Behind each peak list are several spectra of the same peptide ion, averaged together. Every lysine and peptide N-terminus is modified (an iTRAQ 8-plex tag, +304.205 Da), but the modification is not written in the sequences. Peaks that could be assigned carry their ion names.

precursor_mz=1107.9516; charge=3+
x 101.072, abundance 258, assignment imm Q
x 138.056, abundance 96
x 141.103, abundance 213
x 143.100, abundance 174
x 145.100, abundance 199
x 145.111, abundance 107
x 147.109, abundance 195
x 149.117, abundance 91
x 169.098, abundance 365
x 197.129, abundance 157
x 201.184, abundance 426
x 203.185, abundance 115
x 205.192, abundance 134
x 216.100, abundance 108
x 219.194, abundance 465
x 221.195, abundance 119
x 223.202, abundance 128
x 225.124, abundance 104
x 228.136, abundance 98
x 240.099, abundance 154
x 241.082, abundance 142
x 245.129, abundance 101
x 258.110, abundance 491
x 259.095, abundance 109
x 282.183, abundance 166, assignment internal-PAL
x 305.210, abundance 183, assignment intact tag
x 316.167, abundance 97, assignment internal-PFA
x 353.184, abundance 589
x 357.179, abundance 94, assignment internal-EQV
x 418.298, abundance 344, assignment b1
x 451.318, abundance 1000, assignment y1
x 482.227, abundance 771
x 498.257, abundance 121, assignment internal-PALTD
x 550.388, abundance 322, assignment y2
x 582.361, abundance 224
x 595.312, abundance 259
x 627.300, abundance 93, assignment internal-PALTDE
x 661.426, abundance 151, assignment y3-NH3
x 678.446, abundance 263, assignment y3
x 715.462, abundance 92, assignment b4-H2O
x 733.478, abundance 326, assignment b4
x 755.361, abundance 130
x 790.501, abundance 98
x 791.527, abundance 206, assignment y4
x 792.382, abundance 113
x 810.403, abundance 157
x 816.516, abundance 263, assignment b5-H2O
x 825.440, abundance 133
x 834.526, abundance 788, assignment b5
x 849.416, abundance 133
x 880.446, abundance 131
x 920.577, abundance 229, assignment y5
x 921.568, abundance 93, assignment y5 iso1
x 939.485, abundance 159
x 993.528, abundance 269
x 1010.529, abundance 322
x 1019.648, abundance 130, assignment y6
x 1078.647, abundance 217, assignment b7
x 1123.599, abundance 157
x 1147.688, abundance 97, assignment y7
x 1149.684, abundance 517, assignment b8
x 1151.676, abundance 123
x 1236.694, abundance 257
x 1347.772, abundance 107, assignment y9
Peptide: LTTLTPFAPALTDEQAAEQVEIQVK
Posterior probability: 99%
Competing matches: none close
Modifications: only the fixed ones | Calculated mass: 3320.8329 Da | Protein match: tRNA uridine 5-carboxymethylaminomethyl modification enzyme MnmG (mnmG, P0A6U3) | Protein positions: 523-547 | Organism: Escherichia coli | Residues the ladder does not order: T2-L4, P6-F7, P9-A16, A17-E18

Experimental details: The biological source of the sample is Escherichia coli. These are HCD spectra.